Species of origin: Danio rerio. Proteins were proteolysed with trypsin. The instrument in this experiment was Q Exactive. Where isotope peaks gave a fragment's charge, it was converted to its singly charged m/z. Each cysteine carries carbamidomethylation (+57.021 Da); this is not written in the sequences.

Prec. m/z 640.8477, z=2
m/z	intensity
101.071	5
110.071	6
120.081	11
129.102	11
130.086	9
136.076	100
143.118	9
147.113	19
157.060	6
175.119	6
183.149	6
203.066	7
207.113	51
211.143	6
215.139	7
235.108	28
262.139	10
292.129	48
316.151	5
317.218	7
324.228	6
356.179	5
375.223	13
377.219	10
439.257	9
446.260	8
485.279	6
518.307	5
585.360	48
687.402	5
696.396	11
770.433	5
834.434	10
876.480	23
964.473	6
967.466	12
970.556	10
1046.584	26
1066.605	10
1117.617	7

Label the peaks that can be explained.
147.11: y1 +K
262.14: y2 +D
375.22: y3 +L
585.36: y5 +PI
876.48: y7 +YQ
1046.58: y9 +GL
1117.62: y10 +A
235.11: b2 +YA
292.13: b3 +G
129.10: y1-H2O
130.09: y1-NH3
696.40: y6-NH3
207.11: a2
183.15: internal PI-CO
211.14: internal PI
324.23: internal PIL
439.26: internal PILD
101.07: Q immonium
136.08: Y immonium

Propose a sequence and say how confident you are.
YAGLYQPILDK [0.99]

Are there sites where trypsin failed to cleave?
None.

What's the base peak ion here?
m/z 136.076, ion Y immonium, the immonium ion of tyrosine.

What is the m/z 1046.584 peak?
The peak at m/z 1046.584 is assigned to y9, which represents the last 9 residues (GLYQPILDK), charge 1+.